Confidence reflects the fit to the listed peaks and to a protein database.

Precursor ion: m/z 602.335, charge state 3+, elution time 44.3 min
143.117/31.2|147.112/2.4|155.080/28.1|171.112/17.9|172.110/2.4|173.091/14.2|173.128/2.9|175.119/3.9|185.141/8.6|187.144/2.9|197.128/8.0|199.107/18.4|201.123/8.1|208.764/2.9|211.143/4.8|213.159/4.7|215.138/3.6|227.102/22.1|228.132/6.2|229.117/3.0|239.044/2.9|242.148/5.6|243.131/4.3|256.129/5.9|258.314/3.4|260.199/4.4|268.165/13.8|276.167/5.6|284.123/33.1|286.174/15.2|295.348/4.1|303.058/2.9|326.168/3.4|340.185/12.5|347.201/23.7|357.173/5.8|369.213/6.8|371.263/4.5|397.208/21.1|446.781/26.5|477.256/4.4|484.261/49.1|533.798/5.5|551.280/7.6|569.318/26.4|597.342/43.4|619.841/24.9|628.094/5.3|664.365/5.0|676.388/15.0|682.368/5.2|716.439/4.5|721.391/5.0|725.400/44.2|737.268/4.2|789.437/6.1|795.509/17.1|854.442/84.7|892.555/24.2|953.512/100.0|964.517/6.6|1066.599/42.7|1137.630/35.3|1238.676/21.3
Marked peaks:
175.119,y1
276.167,y2
347.201,y3
484.261,y4
597.342,y5
725.400,y6
854.442,y7
953.512,y8
477.256,y8(2+)
1066.599,y9
533.798,y9(2+)
1137.630,y10
569.318,y10(2+)
1238.676,y11
619.841,y11(2+)
676.388,y12(2+)
789.437,y14(2+)
171.112,b2
228.132,b3
721.391,b8-H2O
143.117,a2
155.080,int(GP)
173.091,int(TA)
187.144,int(LT-CO)
197.128,int(LT-H2O)
199.107,int(PE-CO)
201.123,int(VE-CO)
213.159,int(IV)
215.138,int(LT)
227.102,int(PE)
229.117,int(VE)
242.148,int(QL)
243.131,int(EL)
268.165,int(LGP)
284.123,int(GPE)
286.174,int(LTA)
340.185,int(PEL)
357.173,int(VEQ)
397.208,int(LGPE)
Putative IDs:
1. GLGPELTAIVEQLHATR (0.99)
Formula: C79H133N23O25
Theoretical neutral mass: 1803.9843 Da
Share of listed intensity explained: 83%
Cleavages seen: 14 of 16
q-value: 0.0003

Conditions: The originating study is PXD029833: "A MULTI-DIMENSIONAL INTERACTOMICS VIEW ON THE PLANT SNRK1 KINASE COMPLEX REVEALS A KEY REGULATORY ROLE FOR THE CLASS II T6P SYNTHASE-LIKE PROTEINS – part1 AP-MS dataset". The sample material stems from Arabidopsis thaliana. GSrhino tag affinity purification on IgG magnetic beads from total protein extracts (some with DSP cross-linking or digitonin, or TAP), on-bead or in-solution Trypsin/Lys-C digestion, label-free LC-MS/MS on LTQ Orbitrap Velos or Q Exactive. Enzyme used for proteolysis: trypsin.